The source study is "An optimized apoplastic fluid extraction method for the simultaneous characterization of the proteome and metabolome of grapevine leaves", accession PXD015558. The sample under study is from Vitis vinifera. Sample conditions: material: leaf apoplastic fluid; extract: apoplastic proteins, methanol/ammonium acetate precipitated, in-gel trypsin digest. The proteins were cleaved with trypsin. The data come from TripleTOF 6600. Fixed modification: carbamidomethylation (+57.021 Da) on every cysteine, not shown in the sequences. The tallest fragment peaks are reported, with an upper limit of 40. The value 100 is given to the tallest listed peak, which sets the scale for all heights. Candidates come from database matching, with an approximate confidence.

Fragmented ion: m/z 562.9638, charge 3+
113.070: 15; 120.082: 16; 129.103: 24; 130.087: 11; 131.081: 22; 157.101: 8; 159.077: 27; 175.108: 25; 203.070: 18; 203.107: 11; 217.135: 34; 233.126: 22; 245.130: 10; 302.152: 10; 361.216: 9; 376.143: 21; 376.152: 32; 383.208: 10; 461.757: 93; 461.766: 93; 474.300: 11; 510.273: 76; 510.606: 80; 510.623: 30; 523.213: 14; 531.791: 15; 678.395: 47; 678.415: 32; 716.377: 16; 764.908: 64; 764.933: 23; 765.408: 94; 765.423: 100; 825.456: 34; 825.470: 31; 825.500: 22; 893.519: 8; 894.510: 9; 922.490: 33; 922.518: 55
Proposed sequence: GTPYDFLKPYTIGSK (90%)
Modified residues: none
Molecular formula: C80H119N17O23
Monoisotopic mass: 1685.8665 Da
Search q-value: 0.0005
Protein match: Aldose 1-epimerase (GALM_0, A0A438GHI6)
Protein positions: 278-292
Species: Vitis vinifera
Observed mass: 1685.870 Da
Assigned peaks: 120.08 = imm. F, 129.10 = y1-18, 130.09 = y1-17, 131.08 = a2, 159.08 = b2, 376.15 = int PYD, 383.21 = y7^2, 510.27 = b9^2, 523.21 = int PYDF, 716.38 = y12^2, 764.91 = y13^2, 765.41 = y7, 893.52 = y8, 894.51 = y8 13C, 922.49 = b8